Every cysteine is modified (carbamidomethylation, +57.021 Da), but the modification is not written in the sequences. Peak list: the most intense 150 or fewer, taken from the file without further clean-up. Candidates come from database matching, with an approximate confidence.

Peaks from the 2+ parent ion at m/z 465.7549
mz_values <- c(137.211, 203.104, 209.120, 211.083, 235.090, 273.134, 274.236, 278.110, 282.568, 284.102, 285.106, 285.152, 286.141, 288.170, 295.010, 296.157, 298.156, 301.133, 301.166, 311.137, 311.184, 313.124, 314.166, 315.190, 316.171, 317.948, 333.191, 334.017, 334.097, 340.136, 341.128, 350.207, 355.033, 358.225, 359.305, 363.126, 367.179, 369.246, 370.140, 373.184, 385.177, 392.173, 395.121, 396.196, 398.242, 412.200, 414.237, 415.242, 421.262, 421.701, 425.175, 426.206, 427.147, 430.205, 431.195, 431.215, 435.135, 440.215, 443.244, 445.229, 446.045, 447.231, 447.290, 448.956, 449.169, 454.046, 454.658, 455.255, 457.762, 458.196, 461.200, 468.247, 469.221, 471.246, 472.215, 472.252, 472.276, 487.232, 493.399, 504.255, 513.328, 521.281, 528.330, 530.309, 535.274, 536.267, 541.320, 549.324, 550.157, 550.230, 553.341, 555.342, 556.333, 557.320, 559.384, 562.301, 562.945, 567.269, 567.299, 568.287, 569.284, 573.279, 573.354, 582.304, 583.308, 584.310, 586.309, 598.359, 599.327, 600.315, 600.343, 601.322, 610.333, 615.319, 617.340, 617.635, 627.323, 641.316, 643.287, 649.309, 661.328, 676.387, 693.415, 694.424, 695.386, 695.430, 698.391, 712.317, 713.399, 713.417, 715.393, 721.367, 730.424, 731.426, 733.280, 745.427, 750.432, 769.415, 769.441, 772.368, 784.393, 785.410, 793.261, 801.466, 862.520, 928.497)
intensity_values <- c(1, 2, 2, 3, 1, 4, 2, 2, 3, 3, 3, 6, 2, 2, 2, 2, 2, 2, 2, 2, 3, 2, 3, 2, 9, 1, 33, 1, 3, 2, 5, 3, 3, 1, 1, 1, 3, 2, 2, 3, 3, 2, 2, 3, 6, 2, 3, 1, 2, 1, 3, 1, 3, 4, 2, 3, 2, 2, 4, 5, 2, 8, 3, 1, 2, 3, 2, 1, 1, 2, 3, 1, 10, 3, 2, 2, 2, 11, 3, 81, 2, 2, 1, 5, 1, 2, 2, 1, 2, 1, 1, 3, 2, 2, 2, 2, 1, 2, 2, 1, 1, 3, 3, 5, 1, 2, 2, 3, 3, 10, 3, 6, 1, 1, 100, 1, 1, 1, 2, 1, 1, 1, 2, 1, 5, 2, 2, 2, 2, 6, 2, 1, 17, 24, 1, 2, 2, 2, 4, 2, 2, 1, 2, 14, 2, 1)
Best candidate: EALLGNWK
Assignment confidence: 99%
Mods: none
Molecular formula: C43H67N11O12
Monoisotopic mass: 929.4971 Da
Precursor mass error: -2.0 ppm
Intensity explained: 52%
Cleavages seen: 7 of 7
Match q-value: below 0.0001
Species: Schizosaccharomyces pombe
Measured neutral mass: 929.495 Da
Order not fixed by the main ion series: none
Peak annotations:
y5+ 617.340
y4+ 504.255
y2+ 333.191
y6+ 730.424
y7+ 801.466
y4-NH3+ 487.232
y5-NH3+ 600.315
y2-NH3+ 316.171
y3+ 447.231
int(LLGN) 398.242
y5-NH3+ isotope 601.322
int(LGN) 285.152
y3-NH3+ 430.205
b3+ 314.166
b7+ 784.393
y6-NH3+ 713.399
b3-H2O+ 296.157

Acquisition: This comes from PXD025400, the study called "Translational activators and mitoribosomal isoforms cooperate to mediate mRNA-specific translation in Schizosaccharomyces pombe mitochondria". This one is from Schizosaccharomyces pombe 927. The sample: material: mitochondria; extract: anti-cMyc immunoprecipitate. Proteins were digested with trypsin. The mass spectrometer used for acquisition was timsTOF Pro.